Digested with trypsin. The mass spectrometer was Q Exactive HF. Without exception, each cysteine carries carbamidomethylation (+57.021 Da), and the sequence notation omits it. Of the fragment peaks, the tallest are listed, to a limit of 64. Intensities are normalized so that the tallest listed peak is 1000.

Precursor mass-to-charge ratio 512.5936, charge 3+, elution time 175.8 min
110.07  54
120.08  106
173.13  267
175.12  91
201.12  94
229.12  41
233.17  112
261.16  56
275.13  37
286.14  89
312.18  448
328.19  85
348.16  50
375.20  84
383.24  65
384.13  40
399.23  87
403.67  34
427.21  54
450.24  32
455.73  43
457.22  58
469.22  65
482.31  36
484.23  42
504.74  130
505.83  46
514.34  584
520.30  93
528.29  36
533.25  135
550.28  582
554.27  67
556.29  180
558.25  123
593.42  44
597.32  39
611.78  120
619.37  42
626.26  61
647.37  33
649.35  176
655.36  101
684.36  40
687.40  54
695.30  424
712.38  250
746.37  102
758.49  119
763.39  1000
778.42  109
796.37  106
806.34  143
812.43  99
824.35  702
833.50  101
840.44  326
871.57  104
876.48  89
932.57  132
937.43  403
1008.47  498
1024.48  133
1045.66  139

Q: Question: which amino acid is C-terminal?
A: R, that is, arginine.

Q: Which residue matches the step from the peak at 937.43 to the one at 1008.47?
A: Gap of 71.04 observed, consistent with residue mass 71.04 for alanine (A).

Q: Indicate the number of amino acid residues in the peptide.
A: Residues: 13.

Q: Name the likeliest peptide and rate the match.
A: {"SLLDVAIEHMDHR": "99%"}

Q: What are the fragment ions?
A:
110.07	imm H
173.13	a2+
175.12	y1+
201.12	b2+
286.14	int. DVA
312.18	y2+
328.19	int. LDV
348.16	y5++
384.13	int. HMD
399.23	int. LDVA
403.67	y6-H2O++
427.21	y3+
469.22	y7++
504.74	y8++
554.27	y9++
558.25	y4+
611.78	y10++
695.30	y5+
806.34	y6-H2O+
824.35	y6+
937.43	y7+
1008.47	y8+
Likely co-fragmented peptide: SPSELFAQHIVTIVHHVK/4 at m/z 511.29, with y3+ 383.24, y4+ 520.30, y5+ 619.37, y7+ 833.50, y8+ 932.57, y9+ 1045.66